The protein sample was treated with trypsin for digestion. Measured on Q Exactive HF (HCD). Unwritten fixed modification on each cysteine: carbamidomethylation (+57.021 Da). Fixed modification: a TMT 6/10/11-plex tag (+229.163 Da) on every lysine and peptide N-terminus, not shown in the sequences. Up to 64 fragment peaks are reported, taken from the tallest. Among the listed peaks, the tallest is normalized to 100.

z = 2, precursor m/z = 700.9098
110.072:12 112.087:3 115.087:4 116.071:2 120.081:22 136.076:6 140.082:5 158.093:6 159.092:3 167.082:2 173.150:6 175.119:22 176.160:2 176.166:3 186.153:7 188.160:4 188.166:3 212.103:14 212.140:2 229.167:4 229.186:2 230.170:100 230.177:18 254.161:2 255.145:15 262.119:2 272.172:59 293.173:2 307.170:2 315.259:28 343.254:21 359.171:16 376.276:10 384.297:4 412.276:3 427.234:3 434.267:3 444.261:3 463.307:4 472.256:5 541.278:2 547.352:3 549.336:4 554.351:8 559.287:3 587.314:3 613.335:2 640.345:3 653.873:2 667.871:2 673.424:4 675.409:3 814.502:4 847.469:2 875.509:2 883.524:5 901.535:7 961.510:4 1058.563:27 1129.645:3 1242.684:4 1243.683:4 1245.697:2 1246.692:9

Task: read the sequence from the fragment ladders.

Precursor m/z 700.9098, charge 2+, neutral mass 1399.805 Da.

y series, read from the C-terminus, beginning at water plus a proton (19.018):
y1 175.119: +156.101 = R
y2 272.172: +97.053 = P
y? 587.314: +315.142 = an open gap
y? 847.469: +260.155 = a gap that may be F + L/I (this step gives no order)
y? 961.510: +114.041 = N
y? 1058.563: +97.053 = P
From the last y ion to the intact peptide (MH+): 342.25 = L/I with the terminal +229.16

b ions read from the N-terminal end; the starting point is a proton (1.007):
b1 343.254: +342.247 = L/I with the terminal +229.16
b3 554.351: +211.097 = a gap that may be N + P (this step gives no order)
b5 814.502: +260.151 = a gap that may be F + L/I (this step gives no order)
b6 901.535: +87.033 = S
b8 1129.645: +228.110 = a gap that may be D + L/I, or E + V, or M + P (this step gives no order)
Final b -> MH+ less water: 253.16 = a gap that may be P + R (this step gives no order)

From these steps alone: LPN<gap 260.151>S<gap 228.110>PR. Mass does not tell L from I, so L stands for either.

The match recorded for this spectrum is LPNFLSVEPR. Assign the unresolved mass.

The gap of 260.151 is FL, calculated 260.152.
The gap of 228.110 is VE, calculated 228.111.
The peptide's calculated mass is 1399.803 Da.

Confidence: confident
Peak identities: 112.087 [imm(R-NH3)], 120.081 [imm(F)], 158.093 [y1-NH3], 175.119 [y1], 212.103 [internal PN], 230.170 [tag ion], 254.161 [y2-H2O], 255.145 [y2-NH3], 262.119 [internal NF], 272.172 [y2], 315.259 [a1], 343.254 [b1], 359.171 [internal PNF], 472.256 [y8-H2O(2+)], 554.351 [b3], 559.287 [internal PNFLS], 587.314 [y5], 814.502 [b5], 847.469 [y7], 883.524 [b6-H2O], 901.535 [b6], 961.510 [y8], 1058.563 [y9], 1129.645 [b8]